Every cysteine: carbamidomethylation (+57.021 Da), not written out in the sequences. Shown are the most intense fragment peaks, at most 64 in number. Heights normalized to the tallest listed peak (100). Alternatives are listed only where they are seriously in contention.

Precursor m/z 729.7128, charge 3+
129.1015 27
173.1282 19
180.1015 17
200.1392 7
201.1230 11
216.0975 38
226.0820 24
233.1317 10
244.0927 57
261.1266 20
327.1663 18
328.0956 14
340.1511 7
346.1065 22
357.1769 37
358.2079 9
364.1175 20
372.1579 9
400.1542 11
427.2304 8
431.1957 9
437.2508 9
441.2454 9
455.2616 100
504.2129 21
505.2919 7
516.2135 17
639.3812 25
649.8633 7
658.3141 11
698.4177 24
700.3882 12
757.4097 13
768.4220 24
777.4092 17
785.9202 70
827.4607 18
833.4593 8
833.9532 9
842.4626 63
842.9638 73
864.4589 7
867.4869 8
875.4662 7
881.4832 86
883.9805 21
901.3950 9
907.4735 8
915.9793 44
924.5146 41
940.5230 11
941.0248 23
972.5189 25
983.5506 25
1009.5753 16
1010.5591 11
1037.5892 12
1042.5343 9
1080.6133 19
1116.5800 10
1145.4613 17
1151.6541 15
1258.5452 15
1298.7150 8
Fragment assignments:
358.2079	y3 +PNK
455.2616	y4 +P
881.4832	y8
441.2454	y8++
1009.5753	y9 +K
505.2919	y9++
1080.6133	y10 +A
1151.6541	y11 +A
1298.7150	y12 +F
649.8633	y12++
700.3882	y13++ +T
757.4097	y14++ +N
785.9202	y15++ +G
842.4626	y16++ +L
915.9793	y17++ +M(+15.99)
972.5189	y18++ +L
244.0927	b2 +NE
357.1769	b3 +L
504.2129	b4 +M(+15.99)
129.1015	y1-H2O
437.2508	y4-H2O
864.4589	y8-NH3
777.4092	y15-NH3++
833.4593	y16-H2O++
833.9532	y16-NH3++
883.9805	y17-CH4SO++
907.4735	y17-NH3++
940.5230	y18-CH4SO++
226.0820	b2-H2O
340.1511	b3-NH3
216.0975	a2
200.1392	internal-AK
233.1317	internal-LM(+15.99)-CO
261.1266	internal-LM(+15.99)
427.2304	internal-KPNS
842.9638	y16++ M+1
941.0248	y18-CH4SO++ M+1
Putative peptide: NELM(+15.99)LGNTFAAKPNSKPPNK
Certainty: very high
Mods: oxidation on M4; Calculated mass: 2186.1154 Da; Backbone bonds with an ion: 13 of 19; From protein: Tocopherol cyclase (KIW84_050747, A0A9D5ACW0); Taxon: Pisum sativum; Measured neutral mass: 2186.117 Da; Residues whose order the peaks leave open: N1-E2, P13-K16, P18-K20

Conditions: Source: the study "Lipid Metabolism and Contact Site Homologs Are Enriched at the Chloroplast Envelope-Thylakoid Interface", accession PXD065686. Material from Lathyrus oleraceus was analysed. Conditions of this sample: material: chloroplast membrane fraction; extract: sucrose gradient membrane fraction, in-gel tryptic digest. Peptides were produced with trypsin as the protease. The measurements were made on Orbitrap Eclipse.